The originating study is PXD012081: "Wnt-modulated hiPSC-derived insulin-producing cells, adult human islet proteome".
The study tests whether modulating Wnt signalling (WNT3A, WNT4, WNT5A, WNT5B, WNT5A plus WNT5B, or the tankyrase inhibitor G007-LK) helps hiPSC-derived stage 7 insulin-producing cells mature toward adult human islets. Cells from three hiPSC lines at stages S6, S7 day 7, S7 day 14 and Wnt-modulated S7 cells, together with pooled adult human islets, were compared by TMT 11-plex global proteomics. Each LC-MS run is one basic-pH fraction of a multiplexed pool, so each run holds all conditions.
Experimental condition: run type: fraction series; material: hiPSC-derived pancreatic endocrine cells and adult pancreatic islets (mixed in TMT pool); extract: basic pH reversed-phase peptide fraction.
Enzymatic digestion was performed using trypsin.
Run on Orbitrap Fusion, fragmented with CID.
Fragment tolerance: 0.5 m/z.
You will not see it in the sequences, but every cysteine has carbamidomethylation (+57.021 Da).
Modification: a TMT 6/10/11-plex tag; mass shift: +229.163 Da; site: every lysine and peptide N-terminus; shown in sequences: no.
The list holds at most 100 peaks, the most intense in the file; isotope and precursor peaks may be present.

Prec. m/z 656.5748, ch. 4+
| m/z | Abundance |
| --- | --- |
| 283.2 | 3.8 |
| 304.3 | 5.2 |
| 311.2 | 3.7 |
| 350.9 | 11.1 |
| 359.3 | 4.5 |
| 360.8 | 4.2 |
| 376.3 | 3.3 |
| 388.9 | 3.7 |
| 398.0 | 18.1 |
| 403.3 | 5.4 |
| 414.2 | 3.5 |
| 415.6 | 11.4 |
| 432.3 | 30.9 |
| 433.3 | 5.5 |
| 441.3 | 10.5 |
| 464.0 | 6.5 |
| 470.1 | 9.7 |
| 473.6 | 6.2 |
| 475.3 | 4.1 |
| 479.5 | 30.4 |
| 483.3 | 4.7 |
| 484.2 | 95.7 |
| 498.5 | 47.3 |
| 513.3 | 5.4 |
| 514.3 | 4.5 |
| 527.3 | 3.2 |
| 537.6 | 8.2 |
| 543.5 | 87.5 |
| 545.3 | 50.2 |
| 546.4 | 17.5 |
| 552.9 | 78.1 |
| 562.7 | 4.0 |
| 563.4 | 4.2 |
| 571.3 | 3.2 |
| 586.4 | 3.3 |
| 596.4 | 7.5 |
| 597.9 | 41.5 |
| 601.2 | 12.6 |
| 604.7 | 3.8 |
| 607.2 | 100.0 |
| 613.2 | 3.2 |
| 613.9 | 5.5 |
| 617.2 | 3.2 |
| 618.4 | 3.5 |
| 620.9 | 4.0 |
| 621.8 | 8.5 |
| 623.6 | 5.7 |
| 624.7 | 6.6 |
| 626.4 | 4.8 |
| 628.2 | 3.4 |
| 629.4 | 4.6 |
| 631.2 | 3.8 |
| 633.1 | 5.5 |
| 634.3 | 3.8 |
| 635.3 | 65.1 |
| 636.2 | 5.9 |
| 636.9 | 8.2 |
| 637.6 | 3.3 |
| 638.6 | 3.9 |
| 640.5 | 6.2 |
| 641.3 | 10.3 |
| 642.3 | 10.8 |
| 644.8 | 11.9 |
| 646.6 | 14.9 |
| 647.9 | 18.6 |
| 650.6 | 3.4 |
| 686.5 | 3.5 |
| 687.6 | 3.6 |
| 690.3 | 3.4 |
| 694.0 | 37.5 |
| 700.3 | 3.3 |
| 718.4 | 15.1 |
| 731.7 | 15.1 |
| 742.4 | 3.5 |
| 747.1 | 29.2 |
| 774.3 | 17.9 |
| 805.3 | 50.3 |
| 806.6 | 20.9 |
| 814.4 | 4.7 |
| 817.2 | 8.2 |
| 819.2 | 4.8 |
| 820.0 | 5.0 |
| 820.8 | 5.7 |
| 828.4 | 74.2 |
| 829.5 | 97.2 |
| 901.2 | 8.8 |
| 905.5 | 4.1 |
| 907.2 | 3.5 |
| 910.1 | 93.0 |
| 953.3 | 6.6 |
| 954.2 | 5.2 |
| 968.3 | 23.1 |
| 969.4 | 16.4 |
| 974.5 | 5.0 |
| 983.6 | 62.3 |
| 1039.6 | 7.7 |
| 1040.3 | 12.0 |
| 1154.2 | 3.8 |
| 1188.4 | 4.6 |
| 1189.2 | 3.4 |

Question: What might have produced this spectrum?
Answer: RAQDEHPQEDGYYFLLQER
Probability correct: 0.99

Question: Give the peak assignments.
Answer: 304.3 y2; 432.3 y3; 545.3 y4; 805.3 y6; 968.3 y7; 642.3 y15³⁺; 700.3 b4; 350.9 b4²⁺; 415.6 b5²⁺; 484.2 b6²⁺; 441.3 b9³⁺; 718.4 b10²⁺; 479.5 b10³⁺; 747.1 b11²⁺; 498.5 b11³⁺; 828.4 b12²⁺; 552.9 b12³⁺; 910.1 b13²⁺; 607.2 b13³⁺; 983.6 b14²⁺; 1040.3 b15²⁺; 694.0 b15³⁺; 731.7 b16³⁺; 774.3 b17³⁺; 817.2 b18³⁺; 414.2 y3-H2O; 527.3 y4-H2O; 641.3 y5-NH3; 901.2 b13-H2O²⁺; 829.5 y13²⁺ or b5; 433.3 y3+i; 546.4 y4+i; 969.4 y7+i

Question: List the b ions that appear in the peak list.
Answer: b4, b5, b6, b9, b10, b11, b12, b13, b14, b15, b16, b17 and b18.

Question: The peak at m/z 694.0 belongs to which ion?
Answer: The peak at m/z 694.0 is assigned to b15³⁺, which represents the first 15 residues (RAQDEHPQEDGYYFL), charge 3+.